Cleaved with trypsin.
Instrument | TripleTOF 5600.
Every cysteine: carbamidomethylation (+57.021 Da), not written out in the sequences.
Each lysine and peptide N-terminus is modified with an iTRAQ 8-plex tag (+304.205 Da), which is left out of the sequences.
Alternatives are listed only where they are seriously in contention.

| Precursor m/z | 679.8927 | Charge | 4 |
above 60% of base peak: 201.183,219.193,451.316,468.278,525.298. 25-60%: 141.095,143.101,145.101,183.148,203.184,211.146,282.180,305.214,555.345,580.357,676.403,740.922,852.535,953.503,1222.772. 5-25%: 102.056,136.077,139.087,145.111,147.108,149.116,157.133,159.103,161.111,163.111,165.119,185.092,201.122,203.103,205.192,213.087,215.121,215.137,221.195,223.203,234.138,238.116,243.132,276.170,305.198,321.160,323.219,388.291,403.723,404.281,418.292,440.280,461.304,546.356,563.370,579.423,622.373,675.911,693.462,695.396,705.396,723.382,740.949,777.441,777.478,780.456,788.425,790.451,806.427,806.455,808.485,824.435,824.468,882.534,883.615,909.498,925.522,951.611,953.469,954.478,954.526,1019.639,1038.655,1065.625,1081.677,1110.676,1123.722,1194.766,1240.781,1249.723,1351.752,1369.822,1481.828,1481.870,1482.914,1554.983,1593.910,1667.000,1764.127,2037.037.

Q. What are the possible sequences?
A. YGPTTEPLAIEDEIKK
Chance of being right: 99%

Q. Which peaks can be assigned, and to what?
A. y1 = 451.316; y2 = 883.615; y4^2+ = 563.370; y5 = 1240.781; y6 = 1369.822; y7 = 1482.914; y8^2+ = 777.478; y9 = 1667.000; y10^2+ = 882.534; b1 = 468.278; b2 = 525.298; b5 = 824.435; b6 = 953.503; y5-H2O = 1222.772; y6-H2O^2+ = 676.403; b4-H2O = 705.396; b5-H2O = 806.427; a1 = 440.280; PLA internal = 282.180; E immonium = 102.056; Y immonium = 136.077; intact tag = 305.214